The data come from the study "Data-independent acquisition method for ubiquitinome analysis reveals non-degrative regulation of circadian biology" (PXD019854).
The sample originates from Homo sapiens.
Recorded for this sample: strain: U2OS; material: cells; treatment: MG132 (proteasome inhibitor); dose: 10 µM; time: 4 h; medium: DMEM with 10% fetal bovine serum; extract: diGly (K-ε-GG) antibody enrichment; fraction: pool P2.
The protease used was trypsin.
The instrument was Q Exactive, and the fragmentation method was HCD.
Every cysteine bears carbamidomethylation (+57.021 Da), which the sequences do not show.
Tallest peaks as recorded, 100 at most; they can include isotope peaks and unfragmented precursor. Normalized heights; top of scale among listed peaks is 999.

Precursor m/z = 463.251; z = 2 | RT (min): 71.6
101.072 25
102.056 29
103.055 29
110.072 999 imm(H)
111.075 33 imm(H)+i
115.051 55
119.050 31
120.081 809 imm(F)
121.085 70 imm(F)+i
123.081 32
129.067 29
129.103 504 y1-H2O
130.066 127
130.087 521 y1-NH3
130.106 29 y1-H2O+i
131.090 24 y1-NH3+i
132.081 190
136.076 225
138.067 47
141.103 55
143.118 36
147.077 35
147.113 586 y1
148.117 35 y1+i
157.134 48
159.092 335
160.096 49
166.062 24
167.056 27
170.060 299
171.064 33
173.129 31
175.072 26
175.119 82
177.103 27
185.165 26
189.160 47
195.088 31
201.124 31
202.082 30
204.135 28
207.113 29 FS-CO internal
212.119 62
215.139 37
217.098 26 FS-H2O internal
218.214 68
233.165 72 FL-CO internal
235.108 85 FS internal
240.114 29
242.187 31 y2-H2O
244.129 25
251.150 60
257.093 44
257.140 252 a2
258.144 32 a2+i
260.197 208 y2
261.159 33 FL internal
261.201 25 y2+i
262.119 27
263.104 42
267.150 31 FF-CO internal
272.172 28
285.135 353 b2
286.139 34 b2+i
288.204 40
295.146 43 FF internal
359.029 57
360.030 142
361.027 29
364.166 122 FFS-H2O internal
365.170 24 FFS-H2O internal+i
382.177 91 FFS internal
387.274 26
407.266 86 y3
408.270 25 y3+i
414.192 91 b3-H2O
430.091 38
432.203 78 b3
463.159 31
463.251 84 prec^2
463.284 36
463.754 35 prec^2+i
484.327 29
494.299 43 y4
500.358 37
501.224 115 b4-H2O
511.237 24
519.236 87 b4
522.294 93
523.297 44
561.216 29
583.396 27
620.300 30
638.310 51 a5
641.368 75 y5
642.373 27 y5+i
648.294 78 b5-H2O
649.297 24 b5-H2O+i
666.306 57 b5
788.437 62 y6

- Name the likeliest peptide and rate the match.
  {"HFFSFLK": "99%"}